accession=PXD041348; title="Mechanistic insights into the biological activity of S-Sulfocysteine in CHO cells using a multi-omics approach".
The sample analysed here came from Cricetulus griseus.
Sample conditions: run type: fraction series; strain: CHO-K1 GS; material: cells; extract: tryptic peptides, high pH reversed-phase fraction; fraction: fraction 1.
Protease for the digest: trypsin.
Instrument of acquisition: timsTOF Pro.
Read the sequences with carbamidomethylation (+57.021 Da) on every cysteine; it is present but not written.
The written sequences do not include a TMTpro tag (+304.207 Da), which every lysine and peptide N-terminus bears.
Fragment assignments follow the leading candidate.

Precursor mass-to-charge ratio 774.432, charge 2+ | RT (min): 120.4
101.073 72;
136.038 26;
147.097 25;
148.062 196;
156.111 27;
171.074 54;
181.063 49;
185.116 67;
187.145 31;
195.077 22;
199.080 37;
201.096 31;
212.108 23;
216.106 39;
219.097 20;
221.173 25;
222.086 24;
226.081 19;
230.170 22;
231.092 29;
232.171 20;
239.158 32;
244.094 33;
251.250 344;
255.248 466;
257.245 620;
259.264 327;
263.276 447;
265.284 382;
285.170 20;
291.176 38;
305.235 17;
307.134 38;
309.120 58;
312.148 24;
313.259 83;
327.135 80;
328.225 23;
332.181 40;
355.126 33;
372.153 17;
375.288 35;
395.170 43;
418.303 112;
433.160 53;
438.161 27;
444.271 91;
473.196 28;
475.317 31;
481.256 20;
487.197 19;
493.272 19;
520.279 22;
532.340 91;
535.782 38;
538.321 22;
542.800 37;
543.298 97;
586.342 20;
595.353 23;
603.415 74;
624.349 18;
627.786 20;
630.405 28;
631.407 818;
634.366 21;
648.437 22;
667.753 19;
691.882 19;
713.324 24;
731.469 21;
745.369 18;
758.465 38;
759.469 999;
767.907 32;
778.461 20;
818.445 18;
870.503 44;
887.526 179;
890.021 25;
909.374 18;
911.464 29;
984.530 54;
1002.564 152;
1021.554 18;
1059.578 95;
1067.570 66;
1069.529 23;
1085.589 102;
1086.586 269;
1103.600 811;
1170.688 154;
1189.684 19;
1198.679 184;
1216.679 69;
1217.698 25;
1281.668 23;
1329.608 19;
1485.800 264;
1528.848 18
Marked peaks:
759.47,b5
631.41,b4
1103.60,b8
1086.59,b8-NH3
148.06,y1
1198.68,b9-H2O
887.53,b6
1002.56,b7
418.30,b1
1085.59,b8-H2O
532.34,b3
603.42,a4
1216.68,b9
984.53,b7-H2O
870.50,b6-NH3
332.18,y3
244.09,internal-QD
475.32,b2
473.20,internal-QQDT
328.23,internal-TIL
731.47,a5
219.10,y2
372.15,internal-QQD
Putative IDs:
* IGGVQQDTILAE (prob. 0.99)
Formula: C61[13C]7H115N15[15N]2O23
Calculated mass: 1546.8527 Da
Cleavages seen: 11 of 11
Observed mass: 1546.849 Da
Peptide ends: one end was not made by the enzyme